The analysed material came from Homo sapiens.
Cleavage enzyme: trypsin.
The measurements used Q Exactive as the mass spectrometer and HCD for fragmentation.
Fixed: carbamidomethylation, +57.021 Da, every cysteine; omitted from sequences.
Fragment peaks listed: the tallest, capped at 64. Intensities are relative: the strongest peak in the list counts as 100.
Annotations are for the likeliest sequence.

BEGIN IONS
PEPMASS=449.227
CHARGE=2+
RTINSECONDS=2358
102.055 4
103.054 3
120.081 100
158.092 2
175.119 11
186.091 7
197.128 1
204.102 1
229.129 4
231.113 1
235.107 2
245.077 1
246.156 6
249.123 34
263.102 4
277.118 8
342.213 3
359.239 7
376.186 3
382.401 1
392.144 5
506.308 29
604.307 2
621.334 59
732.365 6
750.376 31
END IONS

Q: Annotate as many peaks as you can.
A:
m/z 175.119: y1
m/z 246.156: y2
m/z 359.239: y3
m/z 506.308: y4
m/z 621.334: y5
m/z 750.376: y6
m/z 277.118: b2
m/z 392.144: b3
m/z 158.092: y1-NH3
m/z 229.129: y2-NH3
m/z 342.213: y3-NH3
m/z 604.307: y5-NH3
m/z 732.365: y6-H2O
m/z 249.123: a2
m/z 235.107: int DF-CO
m/z 245.077: int ED
m/z 263.102: int DF
m/z 376.186: int DFL
m/z 102.055: Imm-E
m/z 120.081: Imm-F

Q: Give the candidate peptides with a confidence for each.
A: FEDFLAR
Conf.: confident
Close rivals: none